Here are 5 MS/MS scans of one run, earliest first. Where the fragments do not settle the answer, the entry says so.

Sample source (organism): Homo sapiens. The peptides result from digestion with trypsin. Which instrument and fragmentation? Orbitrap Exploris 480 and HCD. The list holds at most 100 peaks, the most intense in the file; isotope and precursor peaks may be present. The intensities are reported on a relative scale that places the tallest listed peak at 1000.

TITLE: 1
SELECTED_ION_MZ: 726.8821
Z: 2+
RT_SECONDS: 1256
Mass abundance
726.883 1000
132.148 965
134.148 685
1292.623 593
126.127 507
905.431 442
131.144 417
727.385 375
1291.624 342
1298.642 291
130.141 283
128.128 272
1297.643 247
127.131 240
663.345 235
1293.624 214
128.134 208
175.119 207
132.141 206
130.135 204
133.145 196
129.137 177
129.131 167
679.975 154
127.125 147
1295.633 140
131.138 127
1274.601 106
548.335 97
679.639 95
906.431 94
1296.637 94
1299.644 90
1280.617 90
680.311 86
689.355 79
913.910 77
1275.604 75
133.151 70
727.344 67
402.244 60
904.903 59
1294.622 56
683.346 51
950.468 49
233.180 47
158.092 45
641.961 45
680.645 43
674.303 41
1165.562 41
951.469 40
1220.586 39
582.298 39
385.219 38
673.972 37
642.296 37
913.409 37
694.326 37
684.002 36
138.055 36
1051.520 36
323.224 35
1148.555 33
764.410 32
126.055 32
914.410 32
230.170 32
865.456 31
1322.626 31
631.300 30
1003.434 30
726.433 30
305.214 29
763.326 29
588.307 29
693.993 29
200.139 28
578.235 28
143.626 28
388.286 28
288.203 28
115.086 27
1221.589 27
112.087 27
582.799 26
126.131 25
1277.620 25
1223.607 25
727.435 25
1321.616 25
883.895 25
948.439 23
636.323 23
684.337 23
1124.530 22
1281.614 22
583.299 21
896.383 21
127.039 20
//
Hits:
1. (+304.21)-KDSETGENIR 0.40
2. K(+304.21)DSETGENIR 0.35
Peaks accounted for for the leading candidate:
| m/z | ion |
|---|---|
| 112.087 | Imm-R-NH3 |
| 126.127 | tag reporter |
| 126.131 | tag reporter |
| 127.125 | tag reporter |
| 127.131 | tag reporter |
| 128.128 | tag reporter |
| 128.134 | tag reporter |
| 129.131 | tag reporter |
| 129.137 | tag reporter |
| 130.135 | tag reporter |
| 130.141 | tag reporter |
| 131.138 | tag reporter |
| 131.144 | tag reporter |
| 132.141 | tag reporter |
| 132.148 | tag reporter |
| 133.145 | tag reporter |
| 133.151 | tag reporter |
| 134.148 | tag reporter |
| 158.092 | y1-NH3 |
| 175.119 | y1 |
| 288.203 | y2 |
| 305.214 | cleaved tag |
| 385.219 | y3-NH3 |
| 402.244 | y3 |
| 548.335 | b2 |
| 588.307 | y5 |
| 689.355 | y6 |
| 726.883 | precursor++ |
| 727.385 | precursor++ 13C |
| 764.410 | b4 |
| 865.456 | b5 |
| 905.431 | y8 |
| 906.431 | y8 13C |
| 1003.434 | y9-NH3 |
| 1051.520 | b7 |
| 1165.562 | b8 |

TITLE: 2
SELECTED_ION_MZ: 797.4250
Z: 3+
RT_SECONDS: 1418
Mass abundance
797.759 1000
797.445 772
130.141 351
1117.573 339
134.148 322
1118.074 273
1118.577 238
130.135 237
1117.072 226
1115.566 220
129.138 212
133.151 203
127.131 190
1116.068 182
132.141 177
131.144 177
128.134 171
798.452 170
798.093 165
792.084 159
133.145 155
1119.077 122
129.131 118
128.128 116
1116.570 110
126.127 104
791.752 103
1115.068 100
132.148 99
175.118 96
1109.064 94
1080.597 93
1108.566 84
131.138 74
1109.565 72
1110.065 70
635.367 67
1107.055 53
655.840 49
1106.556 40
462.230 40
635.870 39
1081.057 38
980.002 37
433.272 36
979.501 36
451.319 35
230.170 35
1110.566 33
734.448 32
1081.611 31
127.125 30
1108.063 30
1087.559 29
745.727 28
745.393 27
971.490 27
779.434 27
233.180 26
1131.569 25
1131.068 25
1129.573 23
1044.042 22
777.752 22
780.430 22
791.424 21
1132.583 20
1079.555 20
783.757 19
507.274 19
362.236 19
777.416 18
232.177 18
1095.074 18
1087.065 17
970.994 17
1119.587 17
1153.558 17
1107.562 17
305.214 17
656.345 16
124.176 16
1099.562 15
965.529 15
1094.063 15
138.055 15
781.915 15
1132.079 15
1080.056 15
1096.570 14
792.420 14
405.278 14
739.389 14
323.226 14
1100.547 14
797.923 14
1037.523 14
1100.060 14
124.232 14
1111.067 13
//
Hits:
1. (+304.21)-GAP(+15.99)GPQGPRGDK(+304.21)GETGER 0.75
Peaks accounted for:
| m/z | ion |
|---|---|
| 126.127 | tag reporter |
| 127.125 | tag reporter |
| 127.131 | tag reporter |
| 128.128 | tag reporter |
| 128.134 | tag reporter |
| 129.131 | tag reporter |
| 129.138 | tag reporter |
| 130.135 | tag reporter |
| 130.141 | tag reporter |
| 131.138 | tag reporter |
| 131.144 | tag reporter |
| 132.141 | tag reporter |
| 132.148 | tag reporter |
| 133.145 | tag reporter |
| 133.151 | tag reporter |
| 134.148 | tag reporter |
| 175.118 | y1 |
| 305.214 | cleaved tag |
| 362.236 | b1 |
| 405.278 | a2 |
| 433.272 | b2 |
| 462.230 | y4 |
| 655.840 | b11++ |
| 656.345 | b11++ 13C |
| 781.915 | y12++ |
| 791.424 | precursor-H2O+++ |
| 791.752 | precursor-NH3+++ |
| 792.084 | precursor-NH3+++ 13C |
| 792.420 | precursor-NH3+++ 13C2 |
| 970.994 | y16-NH3++ |
| 971.490 | y16-NH3++ 13C |
| 979.501 | y16++ |
| 980.002 | y16++ 13C |
| 1044.042 | b16++ |
| 1080.597 | y7 |
| 1099.562 | b17-H2O++ |
| 1100.060 | b17-H2O++ 13C |
| 1108.566 | b17++ |
| 1109.064 | b17++ 13C |
| 1109.565 | b17++ 13C2 |
| 1110.065 | b17++ 13C3 |

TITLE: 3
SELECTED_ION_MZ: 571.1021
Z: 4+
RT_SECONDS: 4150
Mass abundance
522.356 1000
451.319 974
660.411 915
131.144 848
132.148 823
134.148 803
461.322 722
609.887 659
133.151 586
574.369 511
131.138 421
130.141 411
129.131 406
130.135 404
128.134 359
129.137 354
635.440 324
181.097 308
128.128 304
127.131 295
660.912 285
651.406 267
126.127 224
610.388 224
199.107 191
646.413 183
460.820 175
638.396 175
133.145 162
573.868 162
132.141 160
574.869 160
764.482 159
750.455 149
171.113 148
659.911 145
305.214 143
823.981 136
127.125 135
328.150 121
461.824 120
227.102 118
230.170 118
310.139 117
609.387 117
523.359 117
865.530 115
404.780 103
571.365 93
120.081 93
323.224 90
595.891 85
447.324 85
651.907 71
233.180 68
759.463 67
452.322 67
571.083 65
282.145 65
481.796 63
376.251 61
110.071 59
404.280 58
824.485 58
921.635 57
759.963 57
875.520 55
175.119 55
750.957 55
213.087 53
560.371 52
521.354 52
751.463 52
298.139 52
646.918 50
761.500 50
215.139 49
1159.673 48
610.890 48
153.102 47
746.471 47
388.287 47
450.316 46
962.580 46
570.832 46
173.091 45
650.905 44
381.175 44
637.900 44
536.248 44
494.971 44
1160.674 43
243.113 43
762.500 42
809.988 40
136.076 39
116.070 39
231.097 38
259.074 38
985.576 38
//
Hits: not identified

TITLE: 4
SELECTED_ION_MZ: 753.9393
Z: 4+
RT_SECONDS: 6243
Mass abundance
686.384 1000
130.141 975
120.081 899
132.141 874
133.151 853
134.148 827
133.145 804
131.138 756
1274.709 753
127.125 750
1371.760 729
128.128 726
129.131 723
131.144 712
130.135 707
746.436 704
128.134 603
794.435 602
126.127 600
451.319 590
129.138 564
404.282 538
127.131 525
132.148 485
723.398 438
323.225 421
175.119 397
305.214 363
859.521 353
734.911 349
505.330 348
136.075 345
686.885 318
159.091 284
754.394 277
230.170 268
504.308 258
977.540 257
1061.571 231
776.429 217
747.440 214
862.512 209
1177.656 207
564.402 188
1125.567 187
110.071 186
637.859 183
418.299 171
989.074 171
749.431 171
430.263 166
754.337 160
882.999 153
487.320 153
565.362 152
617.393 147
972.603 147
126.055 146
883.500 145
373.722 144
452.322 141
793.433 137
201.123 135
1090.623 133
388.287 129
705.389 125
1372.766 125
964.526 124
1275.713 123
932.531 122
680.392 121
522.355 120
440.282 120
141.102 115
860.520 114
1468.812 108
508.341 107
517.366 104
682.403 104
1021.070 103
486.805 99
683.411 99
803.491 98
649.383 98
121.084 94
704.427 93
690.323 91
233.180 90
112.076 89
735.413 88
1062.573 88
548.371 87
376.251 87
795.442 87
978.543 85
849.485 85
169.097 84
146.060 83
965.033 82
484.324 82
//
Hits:
1. (+304.21)-AGALQ(+0.98)LLLVGDK(+304.21)VPHDLDM(+15.99)LLR 0.99
Modified residues: a TMTpro tag on the N-terminus, deamidation on Q5, a TMTpro tag on K12 and oxidation on M19
Theoretical neutral mass: 3011.7339 Da
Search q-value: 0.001
Species: Homo sapiens
Peaks accounted for:
| m/z | ion |
|---|---|
| 110.071 | Imm-H |
| 126.127 | tag reporter |
| 127.125 | tag reporter |
| 127.131 | tag reporter |
| 128.128 | tag reporter |
| 128.134 | tag reporter |
| 129.131 | tag reporter |
| 129.138 | tag reporter |
| 130.135 | tag reporter |
| 130.141 | tag reporter |
| 131.138 | tag reporter |
| 131.144 | tag reporter |
| 132.141 | tag reporter |
| 132.148 | tag reporter |
| 133.145 | tag reporter |
| 133.151 | tag reporter |
| 134.148 | tag reporter |
| 175.119 | y1 |
| 305.214 | cleaved tag |
| 376.251 | b1 |
| 484.324 | y4-CH4SO |
| 504.308 | b3 |
| 617.393 | b4 |
| 746.436 | b5 |
| 747.440 | b5 13C |
| 749.431 | precursor-H2O++++ |
| 776.429 | y6 |
| 859.521 | b6 |
| 860.520 | b6 13C |
| 932.531 | y14-CH4SO++ |
| 964.526 | y14++ |
| 965.033 | y14++ 13C |
| 972.603 | b7 |
| 989.074 | y15-CH4SO++ |
| 1021.070 | y15++ |
| 1061.571 | y9-CH4SO |
| 1062.573 | y9-CH4SO 13C |
| 1125.567 | y9 |

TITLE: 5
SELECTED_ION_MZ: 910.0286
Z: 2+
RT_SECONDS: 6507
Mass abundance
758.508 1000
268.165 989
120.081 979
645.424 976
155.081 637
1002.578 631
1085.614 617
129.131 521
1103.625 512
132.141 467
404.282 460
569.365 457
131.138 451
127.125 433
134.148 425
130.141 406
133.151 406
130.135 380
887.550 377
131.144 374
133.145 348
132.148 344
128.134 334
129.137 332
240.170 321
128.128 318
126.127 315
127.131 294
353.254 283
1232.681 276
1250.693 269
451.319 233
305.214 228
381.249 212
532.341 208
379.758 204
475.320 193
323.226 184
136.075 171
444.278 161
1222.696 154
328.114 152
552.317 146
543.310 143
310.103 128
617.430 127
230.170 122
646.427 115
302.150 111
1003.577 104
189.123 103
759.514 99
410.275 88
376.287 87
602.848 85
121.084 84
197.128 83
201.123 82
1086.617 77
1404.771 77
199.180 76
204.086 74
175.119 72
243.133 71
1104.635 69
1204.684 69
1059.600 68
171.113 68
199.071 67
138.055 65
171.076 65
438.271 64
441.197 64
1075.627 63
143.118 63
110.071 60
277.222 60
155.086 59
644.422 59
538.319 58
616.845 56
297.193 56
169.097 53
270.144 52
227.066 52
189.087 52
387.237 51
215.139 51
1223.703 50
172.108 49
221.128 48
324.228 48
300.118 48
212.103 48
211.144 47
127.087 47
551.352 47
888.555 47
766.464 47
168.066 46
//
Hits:
1. (+304.21)-VAGLLEDTFPGLLGL 0.99
Modified residues: a TMTpro tag on the N-terminus
Theoretical neutral mass: 1818.0463 Da
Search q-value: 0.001
Species: Homo sapiens
Peaks accounted for:
| m/z | ion |
|---|---|
| 120.081 | Imm-F |
| 121.084 | Imm-F 13C |
| 126.127 | tag reporter |
| 127.087 | int. PG-CO |
| 127.125 | tag reporter |
| 127.131 | tag reporter |
| 128.128 | tag reporter |
| 128.134 | tag reporter |
| 129.131 | tag reporter |
| 129.137 | tag reporter |
| 130.135 | tag reporter |
| 130.141 | tag reporter |
| 131.138 | tag reporter |
| 131.144 | tag reporter |
| 132.141 | tag reporter |
| 132.148 | tag reporter |
| 133.145 | tag reporter |
| 133.151 | tag reporter |
| 134.148 | tag reporter |
| 155.081 | int. PG |
| 171.113 | y2-H2O |
| 189.123 | y2 |
| 215.139 | int. LE-CO |
| 243.133 | int. LE |
| 268.165 | int. PGL |
| 302.150 | int. FPG |
| 305.214 | cleaved tag |
| 376.287 | a1 |
| 381.249 | int. PGLL |
| 404.282 | b1 |
| 438.271 | int. PGLLG |
| 475.320 | b2 |
| 532.341 | b3 |
| 569.365 | y6 |
| 617.430 | a4 |
| 645.424 | b4 |
| 646.427 | b4 13C |
| 758.508 | b5 |
| 759.514 | b5 13C |
| 887.550 | b6 |
| 888.555 | b6 13C |
| 1002.578 | b7 |
| 1003.577 | b7 13C |
| 1075.627 | a8 |
| 1085.614 | b8-H2O |
| 1086.617 | b8-H2O 13C |
| 1103.625 | b8 |
| 1104.635 | b8 13C |
| 1222.696 | a9 |
| 1223.703 | a9 13C |
| 1232.681 | b9-H2O |
| 1250.693 | b9 |
| 1404.771 | b11 |